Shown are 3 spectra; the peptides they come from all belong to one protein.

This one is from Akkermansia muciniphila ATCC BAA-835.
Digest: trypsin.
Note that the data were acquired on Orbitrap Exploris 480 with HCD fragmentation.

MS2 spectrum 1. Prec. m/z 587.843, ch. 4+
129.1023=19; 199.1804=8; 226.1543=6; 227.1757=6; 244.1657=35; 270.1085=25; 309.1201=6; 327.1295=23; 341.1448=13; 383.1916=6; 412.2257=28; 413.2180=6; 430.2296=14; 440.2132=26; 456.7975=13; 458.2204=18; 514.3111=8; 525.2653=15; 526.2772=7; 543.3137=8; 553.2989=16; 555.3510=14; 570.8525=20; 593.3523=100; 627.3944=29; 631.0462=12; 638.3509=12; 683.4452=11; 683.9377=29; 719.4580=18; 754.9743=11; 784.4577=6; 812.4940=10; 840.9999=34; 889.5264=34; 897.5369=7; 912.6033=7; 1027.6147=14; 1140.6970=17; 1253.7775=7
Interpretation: EGTGILPGDAALIIDTKKPTLPK
P(correct): 0.99
Peak labels:
129.1023	y1-H2O+
199.1804	int IL-CO
226.1543	y2-H2O+
227.1757	int IL
244.1657	y2+
270.1085	b3-H2O+
327.1295	b4-H2O+
341.1448	int PGDA
383.1916	int LPGD
430.2296	a5+
440.2132	b5-H2O+
456.7975	y8++
458.2204	b5+
514.3111	y9++
525.2653	int PGDAAL
553.2989	b6-H2O+
555.3510	y5+
570.8525	y10++
593.3523	y17+++
627.3944	y11++
631.0462	y18+++
683.4452	y6+
683.9377	y12++
719.4580	y13++
754.9743	y14++
812.4940	y15++
840.9999	y16++
889.5264	y17++
1027.6147	y9+
1140.6970	y10+
1253.7775	y11+

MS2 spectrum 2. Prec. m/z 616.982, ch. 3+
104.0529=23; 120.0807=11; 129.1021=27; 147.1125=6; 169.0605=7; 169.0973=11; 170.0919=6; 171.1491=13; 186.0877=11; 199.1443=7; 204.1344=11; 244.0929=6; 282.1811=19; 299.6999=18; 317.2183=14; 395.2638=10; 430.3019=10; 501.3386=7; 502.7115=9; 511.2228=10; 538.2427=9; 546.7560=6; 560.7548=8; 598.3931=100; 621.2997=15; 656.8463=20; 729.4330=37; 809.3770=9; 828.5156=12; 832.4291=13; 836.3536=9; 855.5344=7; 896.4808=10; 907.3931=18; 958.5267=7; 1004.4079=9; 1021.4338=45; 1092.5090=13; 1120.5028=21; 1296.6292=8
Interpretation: ANSFRDSENVMPALLGK
P(correct): 0.99
Peak labels:
104.0529	M immonium
120.0807	F immonium
129.1021	y1-H2O+
147.1125	y1+
169.0605	b2-NH3+
169.0973	int PA
186.0877	b2+
204.1344	y2+
244.0929	int EN
282.1811	int PAL
299.6999	y6++
317.2183	y3+
395.2638	int PALL
430.3019	y4+
501.3386	y5+
502.7115	b9-NH3++
511.2228	b9++
560.7548	b10++
598.3931	y6+
729.4330	y7+
832.4291	y15++
907.3931	b8+
1004.4079	b9-NH3+
1021.4338	b9+
1092.5090	a10+
1120.5028	b10+

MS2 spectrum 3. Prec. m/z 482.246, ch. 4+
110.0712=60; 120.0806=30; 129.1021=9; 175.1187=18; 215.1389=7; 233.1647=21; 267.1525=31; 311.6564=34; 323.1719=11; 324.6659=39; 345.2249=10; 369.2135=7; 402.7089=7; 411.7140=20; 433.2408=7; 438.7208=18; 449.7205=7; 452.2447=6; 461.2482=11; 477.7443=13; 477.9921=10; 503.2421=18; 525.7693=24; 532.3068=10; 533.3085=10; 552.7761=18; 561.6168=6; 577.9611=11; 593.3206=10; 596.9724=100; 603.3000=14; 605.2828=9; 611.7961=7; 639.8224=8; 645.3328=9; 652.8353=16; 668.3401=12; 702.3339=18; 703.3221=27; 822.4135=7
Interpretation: HGVRGDVTVELDDCVRR
P(correct): 0.99
Peak labels:
110.0712	H immonium
175.1187	y1+
267.1525	y4++
311.6564	b6++
324.6659	y5++
402.7089	b8-H2O++
411.7140	b8++
438.7208	y7++
452.2447	b9-H2O++
461.2482	b9++
477.7443	p-H2O++++
477.9921	p-NH3++++
503.2421	y8++
525.7693	b10++
552.7761	y9++
577.9611	y15+++
596.9724	y16+++
603.3000	y10++
605.2828	b6-NH3+
639.8224	b12++
652.8353	y11++
822.4135	b8+

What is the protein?
Sulfatase (Amuc_0121, B2ULS2).

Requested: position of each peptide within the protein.
EGTGILPGDAALIIDTKKPTLPK (95-117), HGVRGDVTVELDDCVRR (293-309), ANSFRDSENVMPALLGK (408-424).

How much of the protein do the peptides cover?
Coverage: 57 of 526 residues, 11%.